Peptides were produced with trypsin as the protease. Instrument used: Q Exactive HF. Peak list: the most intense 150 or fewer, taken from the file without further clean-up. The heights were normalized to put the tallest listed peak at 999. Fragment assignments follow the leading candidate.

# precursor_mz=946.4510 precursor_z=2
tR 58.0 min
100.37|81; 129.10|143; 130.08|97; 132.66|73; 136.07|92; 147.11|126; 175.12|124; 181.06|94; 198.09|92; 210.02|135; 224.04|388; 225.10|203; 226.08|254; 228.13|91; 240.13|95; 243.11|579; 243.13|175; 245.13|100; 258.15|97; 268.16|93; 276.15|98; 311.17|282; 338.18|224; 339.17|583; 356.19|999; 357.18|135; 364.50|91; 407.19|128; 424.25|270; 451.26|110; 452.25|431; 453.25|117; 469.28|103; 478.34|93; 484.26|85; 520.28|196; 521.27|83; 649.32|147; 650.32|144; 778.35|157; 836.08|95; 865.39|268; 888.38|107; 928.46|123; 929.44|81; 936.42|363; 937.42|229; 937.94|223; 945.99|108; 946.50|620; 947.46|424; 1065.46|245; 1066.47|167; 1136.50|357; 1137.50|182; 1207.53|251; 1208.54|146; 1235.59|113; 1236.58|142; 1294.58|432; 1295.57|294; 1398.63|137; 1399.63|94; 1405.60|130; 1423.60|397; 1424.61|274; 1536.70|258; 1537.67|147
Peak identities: 147.11 y1 +K | 276.15 y2 +E | 407.19 y3 +M | 520.28 y4 +L | 649.32 y5 +E | 778.35 y6 +E | 865.39 y7 +S | 936.42 y8 +A | 1065.46 y9 +E | 1136.50 y10 +A | 1207.53 y11 +A | 1294.58 y12 +S | 1423.60 y13 +E | 1536.70 y14 +I | 243.11 b2 +QN | 356.19 b3 +L | 469.28 b4 +I | 129.10 y1-18 | 130.08 y1-17 | 258.15 y2-18 | 1405.60 y13-18 | 225.10 b2-18 | 226.08 b2-17 | 338.18 b3-18 | 339.17 b3-17 | 451.26 b4-18 | 452.25 b4-17 | 937.94 precursor-17^2 | 228.13 int NL | 243.13 int IE | 245.13 int LM | 453.25 b4-17+i | 937.42 y8+i | 1137.50 y10+i | 1424.61 y13+i
Best candidate: QNLIESAAEASEELMEK
Conf.: almost certain
Mods: none
Formula: C78H130N20O32S
Calculated monoisotopic mass: 1890.8881 Da
Mass error: -0.3 ppm
Matched intensity: 63%
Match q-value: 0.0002
Measured neutral mass: 1890.887 Da